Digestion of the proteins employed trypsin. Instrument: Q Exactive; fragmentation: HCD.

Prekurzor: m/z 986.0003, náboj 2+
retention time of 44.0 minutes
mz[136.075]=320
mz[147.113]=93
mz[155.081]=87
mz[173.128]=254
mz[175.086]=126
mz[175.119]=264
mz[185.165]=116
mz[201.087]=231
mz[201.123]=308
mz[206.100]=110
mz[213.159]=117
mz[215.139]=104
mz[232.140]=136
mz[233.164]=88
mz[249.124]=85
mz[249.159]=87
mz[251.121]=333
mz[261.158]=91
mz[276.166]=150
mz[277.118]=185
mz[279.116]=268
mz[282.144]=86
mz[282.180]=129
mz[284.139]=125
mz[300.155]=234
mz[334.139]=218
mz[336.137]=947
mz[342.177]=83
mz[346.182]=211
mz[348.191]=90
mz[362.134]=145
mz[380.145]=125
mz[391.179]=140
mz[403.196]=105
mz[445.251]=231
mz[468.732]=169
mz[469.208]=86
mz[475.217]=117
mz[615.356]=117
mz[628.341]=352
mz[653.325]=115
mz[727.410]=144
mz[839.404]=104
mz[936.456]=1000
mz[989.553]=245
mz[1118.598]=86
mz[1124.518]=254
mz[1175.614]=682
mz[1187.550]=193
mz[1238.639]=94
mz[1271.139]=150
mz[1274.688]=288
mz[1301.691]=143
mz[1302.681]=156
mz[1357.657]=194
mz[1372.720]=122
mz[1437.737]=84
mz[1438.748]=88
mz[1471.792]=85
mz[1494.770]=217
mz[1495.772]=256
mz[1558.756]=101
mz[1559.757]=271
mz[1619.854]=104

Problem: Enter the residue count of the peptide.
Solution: The peptide is 19 residues long.

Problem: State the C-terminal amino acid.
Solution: Arginine, written R.

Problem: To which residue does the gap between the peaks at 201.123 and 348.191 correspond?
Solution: With a residue mass of 147.068, phenylalanine (F) matches the gap of 147.068.

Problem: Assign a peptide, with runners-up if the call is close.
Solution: TVFEGYVGEFNLAVVGGGR
Posterior probability: 99%
Lower-ranked matches: nothing close

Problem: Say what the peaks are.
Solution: 175.119 y1+, 232.140 y2+, 346.182 y4+, 445.251 y5+, 615.356 y7+, 989.553 y10+, 1118.598 y11+, 1175.614 y12+, 1274.688 y13+, 1437.737 y14+, 1494.770 y15+, 201.123 b2+, 348.191 b3+, 173.128 a2+, 334.139 int(FEG), 136.075 imm(Y), 1438.748 y14+ M+1, 1495.772 y15+ M+1

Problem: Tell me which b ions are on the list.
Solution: b2 and b3.

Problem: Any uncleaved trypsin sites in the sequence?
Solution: Zero missed sites.

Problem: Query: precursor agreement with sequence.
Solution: A theoretical m/z of 986.0022 puts the error at -1.9 ppm.

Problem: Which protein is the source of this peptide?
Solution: Histidine--tRNA ligase (hisS, B5Y8L3, Coprothermobacter proteolyticus), residues 260 to 278.